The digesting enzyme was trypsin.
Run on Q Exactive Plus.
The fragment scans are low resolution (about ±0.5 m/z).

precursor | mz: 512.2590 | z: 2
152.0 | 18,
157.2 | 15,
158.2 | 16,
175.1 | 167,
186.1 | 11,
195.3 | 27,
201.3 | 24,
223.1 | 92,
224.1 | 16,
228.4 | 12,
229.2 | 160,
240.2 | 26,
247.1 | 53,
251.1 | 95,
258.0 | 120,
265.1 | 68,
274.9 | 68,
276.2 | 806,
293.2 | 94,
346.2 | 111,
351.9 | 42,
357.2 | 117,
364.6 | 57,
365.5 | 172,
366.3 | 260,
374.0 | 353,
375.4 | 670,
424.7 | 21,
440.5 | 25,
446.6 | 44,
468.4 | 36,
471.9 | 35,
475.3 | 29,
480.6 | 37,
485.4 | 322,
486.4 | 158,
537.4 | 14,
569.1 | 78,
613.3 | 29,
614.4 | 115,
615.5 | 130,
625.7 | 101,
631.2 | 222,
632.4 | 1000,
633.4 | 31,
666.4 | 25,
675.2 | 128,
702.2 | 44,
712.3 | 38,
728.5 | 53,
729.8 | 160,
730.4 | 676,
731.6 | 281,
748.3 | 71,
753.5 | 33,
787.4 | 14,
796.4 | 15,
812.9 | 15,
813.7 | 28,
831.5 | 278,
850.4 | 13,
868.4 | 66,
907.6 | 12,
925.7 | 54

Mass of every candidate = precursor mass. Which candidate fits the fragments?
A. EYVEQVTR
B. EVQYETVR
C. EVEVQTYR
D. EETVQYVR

Chosen: A (EYVEQVTR). Count of matched b and y ions: 8 for A, 4 for B, 3 for C and 1 for D.

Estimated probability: 95%
Marked peaks: y1-18 at 157.2, y1 at 175.1, a2 at 265.1, y2 at 276.2, b2 at 293.2, y6^2 at 366.3, y3 at 375.4, y5-18 at 614.4, y5-17 at 615.5, y5 at 632.4, y5 M+1 at 633.4, b6-18 at 730.4, b6 at 748.3, b7-18 at 831.5